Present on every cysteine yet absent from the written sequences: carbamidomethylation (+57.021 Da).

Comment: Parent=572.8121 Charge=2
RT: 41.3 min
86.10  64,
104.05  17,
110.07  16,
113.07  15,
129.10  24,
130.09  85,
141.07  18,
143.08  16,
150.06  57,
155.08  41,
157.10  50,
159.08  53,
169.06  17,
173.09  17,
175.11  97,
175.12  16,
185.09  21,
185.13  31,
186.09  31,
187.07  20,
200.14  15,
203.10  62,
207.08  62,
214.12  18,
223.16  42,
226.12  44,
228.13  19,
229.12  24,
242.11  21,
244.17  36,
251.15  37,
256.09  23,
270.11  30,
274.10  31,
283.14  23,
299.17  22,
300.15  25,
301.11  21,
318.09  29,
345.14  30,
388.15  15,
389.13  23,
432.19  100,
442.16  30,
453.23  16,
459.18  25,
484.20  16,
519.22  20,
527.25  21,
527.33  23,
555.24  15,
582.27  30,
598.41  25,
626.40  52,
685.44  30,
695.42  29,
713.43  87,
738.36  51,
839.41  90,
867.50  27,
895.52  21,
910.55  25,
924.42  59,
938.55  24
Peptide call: RAVTVVSPGAGM
Assignment confidence: 0.99
Next best: none
Modified residues: none
Theoretical neutral mass: 1143.6070 Da
Error: +2.3 ppm
Explained intensity: 32%
Bonds covered: 6 of 11
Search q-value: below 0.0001
Precursor neutral mass: 1143.610 Da
Residues whose order the peaks leave open: R1-V5, P8-G9
Annotated peaks:
imm M: 104.05
y1: 150.06
GAG internal: 186.09
y2: 207.08
PGA internal: 226.12
SPG internal: 242.11
PGAG internal: 283.14
y5: 432.19
y6: 519.22
b5: 527.33
a6: 598.41
b6: 626.40
a7: 685.44
b7-18: 695.42
b7: 713.43
b9: 867.50
a10: 910.55
b10: 938.55

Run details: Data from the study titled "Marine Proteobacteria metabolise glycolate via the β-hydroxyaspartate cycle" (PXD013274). Sample: Paracoccus denitrificans PD1222. Sample details: strain: PD1222; material: cells; time: mid-exponential phase; extract: SDS lysate, tryptic peptides (SP3). Proteins were cut into peptides with trypsin. Instrument of acquisition: Q Exactive.